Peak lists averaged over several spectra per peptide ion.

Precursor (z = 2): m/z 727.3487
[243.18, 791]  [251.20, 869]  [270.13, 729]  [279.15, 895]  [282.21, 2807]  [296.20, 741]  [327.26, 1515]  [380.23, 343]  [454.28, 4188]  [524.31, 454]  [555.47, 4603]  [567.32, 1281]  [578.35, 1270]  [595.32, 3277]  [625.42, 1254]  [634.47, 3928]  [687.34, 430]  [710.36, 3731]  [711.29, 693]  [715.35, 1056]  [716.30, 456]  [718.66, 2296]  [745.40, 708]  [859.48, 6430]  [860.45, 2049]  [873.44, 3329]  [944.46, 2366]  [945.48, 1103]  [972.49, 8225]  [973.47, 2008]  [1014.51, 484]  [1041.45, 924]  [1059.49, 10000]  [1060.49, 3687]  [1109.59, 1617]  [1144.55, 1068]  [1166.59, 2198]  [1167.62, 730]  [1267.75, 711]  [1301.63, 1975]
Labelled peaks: b10 at 1059.49, y8 at 972.49, y7 at 859.48, y9²⁺ at 555.47, a5 at 454.28, y11²⁺ at 634.47, b7 at 710.36, b10 iso1 at 1060.49, b8 at 873.44, b6 at 595.32, b9 at 944.46, p-H2O²⁺ at 718.66, y10 at 1166.59, y7 iso1 at 860.45, y8 iso1 at 973.47, y9 at 1109.59, b4-H2O at 327.26, a6 at 567.32, y11-H2O²⁺ at 625.42, b9 iso1 at 945.48, b10-H2O at 1041.45, y10 iso1 at 1167.62, b3-H2O at 270.13, y11 at 1267.75, b7 iso1 at 711.29
Matches:
1) DATGHIDYADL(+6)EK	firm, 99%
Modifications: a heavy SILAC label on L11
Chemical formula: C56[13C]6H94N16O24
Backbone bonds with an ion: 9 of 12
Residues whose order the peaks leave open: D1-A2, L11-K13

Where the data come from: Material from Escherichia coli was analysed. Fragment ions were generated by HCD. Fragment tolerance: 0.5 m/z.